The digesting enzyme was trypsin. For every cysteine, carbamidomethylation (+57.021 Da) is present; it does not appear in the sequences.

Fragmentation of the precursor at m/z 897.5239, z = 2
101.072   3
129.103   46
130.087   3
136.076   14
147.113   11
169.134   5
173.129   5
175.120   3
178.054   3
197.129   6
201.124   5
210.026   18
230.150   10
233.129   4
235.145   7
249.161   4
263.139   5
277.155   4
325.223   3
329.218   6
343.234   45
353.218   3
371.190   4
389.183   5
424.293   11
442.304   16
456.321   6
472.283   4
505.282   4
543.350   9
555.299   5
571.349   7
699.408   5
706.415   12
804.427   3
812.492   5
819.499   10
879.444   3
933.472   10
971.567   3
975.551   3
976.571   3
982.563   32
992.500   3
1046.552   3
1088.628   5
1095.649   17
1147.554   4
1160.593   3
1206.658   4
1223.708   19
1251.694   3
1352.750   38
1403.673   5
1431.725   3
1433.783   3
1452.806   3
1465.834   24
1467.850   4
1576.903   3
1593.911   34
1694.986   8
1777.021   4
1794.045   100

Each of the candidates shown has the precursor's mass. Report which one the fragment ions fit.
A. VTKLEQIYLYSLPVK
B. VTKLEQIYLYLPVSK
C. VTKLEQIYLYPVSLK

A = VTKLEQIYLYSLPVK. b and y ion matches: 22 for A, 20 for B and 20 for C.

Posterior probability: 99%
Peaks accounted for:
m/z 1794.05: precursor
m/z 129.10: y1-H2O
m/z 343.23: y3
m/z 1352.75: y11
m/z 1593.91: y13
m/z 982.56: y8
m/z 1465.83: y12
m/z 1223.71: y10
m/z 1095.65: y9
m/z 442.30: b4
m/z 136.08: immonium Y
m/z 706.42: y6
m/z 147.11: y1
m/z 424.29: b4-H2O
m/z 819.50: y7
m/z 230.15: TK internal
m/z 543.35: y5
m/z 1694.99: y14
m/z 571.35: b5
m/z 197.13: PV internal
m/z 456.32: y4
m/z 329.22: b3
m/z 169.13: PV-CO internal
m/z 812.49: b7
m/z 173.13: a2
m/z 201.12: b2
m/z 1088.63: b9
m/z 699.41: b6
m/z 249.16: IY-CO internal
m/z 277.16: IY internal
m/z 371.19: LEQ internal
m/z 130.09: y1-NH3
m/z 101.07: immonium Q
m/z 975.55: b8
m/z 1251.69: b10
m/z 1576.90: y13-NH3
m/z 325.22: y3-H2O